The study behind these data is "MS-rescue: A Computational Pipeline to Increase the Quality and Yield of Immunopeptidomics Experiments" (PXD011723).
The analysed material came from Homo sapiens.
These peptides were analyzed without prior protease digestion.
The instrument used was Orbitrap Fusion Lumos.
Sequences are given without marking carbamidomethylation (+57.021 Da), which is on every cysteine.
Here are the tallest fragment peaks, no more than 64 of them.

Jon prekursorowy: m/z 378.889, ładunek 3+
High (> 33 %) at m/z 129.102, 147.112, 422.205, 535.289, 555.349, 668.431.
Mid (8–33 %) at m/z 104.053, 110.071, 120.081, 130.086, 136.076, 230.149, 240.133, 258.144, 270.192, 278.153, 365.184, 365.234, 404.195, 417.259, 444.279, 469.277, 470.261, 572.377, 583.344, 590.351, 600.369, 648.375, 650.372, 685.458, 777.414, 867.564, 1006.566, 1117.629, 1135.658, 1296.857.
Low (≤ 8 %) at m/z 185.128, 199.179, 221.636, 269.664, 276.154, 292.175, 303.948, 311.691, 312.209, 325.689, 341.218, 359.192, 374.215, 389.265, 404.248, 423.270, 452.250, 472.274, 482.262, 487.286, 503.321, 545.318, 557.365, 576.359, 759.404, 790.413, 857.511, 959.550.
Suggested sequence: KTKELIGSMK
How sure: 99%
PTMs: none
Theoretical neutral mass: 1133.6478 Da
Bond coverage: 9 of 9
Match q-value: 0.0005
Protein: U3 small nucleolar RNA-associated protein 18 homolog (UTP18, Q9Y5J1)
Observed mass: 1133.645 Da
Explained peaks:
129.102 y1-H2O
422.205 y4
147.112 y1
535.289 y5
130.086 y1-NH3
777.414 y7
572.377 a5
278.153 y2
258.144 int. KE
104.053 imm. M
600.369 b5
404.195 y4-H2O
583.344 b5-NH3
230.149 b2
365.184 y3
240.133 int. KE-H2O
470.261 b4-NH3
469.277 b4-H2O
648.375 y6
1006.566 y9
359.192 int. TKE
487.286 b4
472.274 int. TKEL
341.218 b3-NH3
292.175 b5-NH3^2
759.404 y7-H2O
857.511 b8